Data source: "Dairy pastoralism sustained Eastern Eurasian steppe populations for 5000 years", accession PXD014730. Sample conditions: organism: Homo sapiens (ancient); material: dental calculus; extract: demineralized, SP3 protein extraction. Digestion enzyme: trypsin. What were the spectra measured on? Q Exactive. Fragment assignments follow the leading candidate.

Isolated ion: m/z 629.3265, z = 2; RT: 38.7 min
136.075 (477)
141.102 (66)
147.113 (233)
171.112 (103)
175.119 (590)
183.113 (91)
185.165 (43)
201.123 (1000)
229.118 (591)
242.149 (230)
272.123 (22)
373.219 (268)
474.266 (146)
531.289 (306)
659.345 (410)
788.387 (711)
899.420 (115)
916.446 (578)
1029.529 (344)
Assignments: 175.12 [y1+]; 373.22 [y3+]; 474.27 [y4+]; 531.29 [y5+]; 659.35 [y6+]; 788.39 [y7+]; 916.45 [y8+]; 1029.53 [y9+]; 229.12 [b2+]; 899.42 [y8-NH3+]; 201.12 [a2+]; 242.15 [int(LQ)]
Best hit: DILQEQGTPTR
Confidence: 99%
Also possible: -
Elemental formula: C52H88N16O20
Theoretical neutral mass: 1256.6361 Da
Order taken from the database: D1-I2, P9-T10